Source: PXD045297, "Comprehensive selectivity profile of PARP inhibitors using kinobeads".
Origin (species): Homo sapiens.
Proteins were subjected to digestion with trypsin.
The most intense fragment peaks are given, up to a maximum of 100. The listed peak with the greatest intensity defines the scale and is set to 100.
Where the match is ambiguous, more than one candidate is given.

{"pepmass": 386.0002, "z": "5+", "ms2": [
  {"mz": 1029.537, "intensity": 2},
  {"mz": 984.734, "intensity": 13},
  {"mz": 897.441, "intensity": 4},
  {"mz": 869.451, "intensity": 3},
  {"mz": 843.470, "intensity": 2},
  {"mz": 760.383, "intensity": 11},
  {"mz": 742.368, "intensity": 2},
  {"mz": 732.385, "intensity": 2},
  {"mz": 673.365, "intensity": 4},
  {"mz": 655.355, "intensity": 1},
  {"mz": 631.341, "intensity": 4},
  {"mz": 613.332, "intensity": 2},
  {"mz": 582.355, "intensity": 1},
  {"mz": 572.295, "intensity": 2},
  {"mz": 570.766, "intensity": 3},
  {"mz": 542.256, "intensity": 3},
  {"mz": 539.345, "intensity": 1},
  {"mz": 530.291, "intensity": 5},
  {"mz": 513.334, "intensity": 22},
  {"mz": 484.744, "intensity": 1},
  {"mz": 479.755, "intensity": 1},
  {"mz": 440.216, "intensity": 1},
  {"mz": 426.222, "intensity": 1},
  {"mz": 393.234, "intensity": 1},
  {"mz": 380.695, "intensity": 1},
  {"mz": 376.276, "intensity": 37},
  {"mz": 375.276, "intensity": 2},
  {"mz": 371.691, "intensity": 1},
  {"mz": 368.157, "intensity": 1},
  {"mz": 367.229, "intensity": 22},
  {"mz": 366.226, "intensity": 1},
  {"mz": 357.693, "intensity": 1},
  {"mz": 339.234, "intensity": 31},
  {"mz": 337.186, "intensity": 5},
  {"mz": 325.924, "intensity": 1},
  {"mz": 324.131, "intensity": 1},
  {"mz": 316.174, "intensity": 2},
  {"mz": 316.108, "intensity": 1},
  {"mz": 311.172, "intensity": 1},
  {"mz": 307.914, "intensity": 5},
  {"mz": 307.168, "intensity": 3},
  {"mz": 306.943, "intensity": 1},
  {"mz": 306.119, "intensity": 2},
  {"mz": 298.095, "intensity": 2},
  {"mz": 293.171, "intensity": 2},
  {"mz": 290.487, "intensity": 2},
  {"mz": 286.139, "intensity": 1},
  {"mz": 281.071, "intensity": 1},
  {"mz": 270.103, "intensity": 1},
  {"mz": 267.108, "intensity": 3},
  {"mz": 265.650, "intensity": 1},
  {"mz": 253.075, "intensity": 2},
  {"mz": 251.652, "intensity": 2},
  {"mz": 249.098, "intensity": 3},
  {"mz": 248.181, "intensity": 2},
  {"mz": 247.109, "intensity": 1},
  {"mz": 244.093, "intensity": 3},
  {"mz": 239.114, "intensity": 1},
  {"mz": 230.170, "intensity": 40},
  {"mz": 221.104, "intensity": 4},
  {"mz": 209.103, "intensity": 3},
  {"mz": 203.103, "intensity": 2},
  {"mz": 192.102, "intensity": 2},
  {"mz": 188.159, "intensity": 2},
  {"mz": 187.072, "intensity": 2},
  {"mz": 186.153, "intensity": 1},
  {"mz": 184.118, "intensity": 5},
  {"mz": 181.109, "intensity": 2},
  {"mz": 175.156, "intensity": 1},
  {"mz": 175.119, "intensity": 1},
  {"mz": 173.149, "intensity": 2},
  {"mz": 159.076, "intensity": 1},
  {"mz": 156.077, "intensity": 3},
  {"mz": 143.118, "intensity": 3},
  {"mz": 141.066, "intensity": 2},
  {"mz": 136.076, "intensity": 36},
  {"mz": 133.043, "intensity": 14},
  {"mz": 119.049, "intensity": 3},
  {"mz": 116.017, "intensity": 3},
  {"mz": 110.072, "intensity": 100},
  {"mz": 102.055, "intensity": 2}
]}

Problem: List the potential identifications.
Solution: (+229.16)-HYTEHADGLC(+57.02)HK(+229.16) [secure, 99%]

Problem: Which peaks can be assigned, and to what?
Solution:
- 376.276: y1
- 513.334: y2
- 673.365: y3
- 337.186: y3^2
- 843.470: y5
- 479.755: y6^2
- 1029.537: y7
- 367.229: b1
- 184.118: b1^2
- 530.291: b2
- 265.650: b2^2
- 631.341: b3
- 316.174: b3^2
- 760.383: b4
- 380.695: b4^2
- 897.441: b5
- 484.744: b6^2
- 542.256: b7^2
- 570.766: b8^2
- 655.355: y3-H2O
- 613.332: b3-H2O
- 307.168: b3-H2O^2
- 742.368: b4-H2O
- 371.691: b4-H2O^2
- 440.216: b5-H2O^2
- 339.234: a1
- 732.385: a4
- 869.451: a5
- 159.076: internal AD-CO
- 181.109: internal HA-CO
- 187.072: internal AD
- 209.103: internal HA
- 239.114: internal EH-CO
- 244.093: internal ADG
- 249.098: internal EH-H2O
- 267.108: internal EH
- 270.103: internal C(+57.02)H-CO
- 286.139: internal DGL
- 298.095: internal C(+57.02)H
- 324.131: internal HAD
- 368.157: internal TEH
- 102.055: imm(E)
- 110.072: imm(H)
- 133.043: imm(C(cam))
- 136.076: imm(Y)
- 230.170: tag ion

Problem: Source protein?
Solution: Tyrosine-protein kinase Yes (YES1, P07947), residues 239 to 250.

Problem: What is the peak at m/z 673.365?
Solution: The signal at m/z 673.365 corresponds to y3, namely the last 3 residues (CHK), charge 1+.

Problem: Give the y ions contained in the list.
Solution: y1, y2, y3, y5, y6 and y7.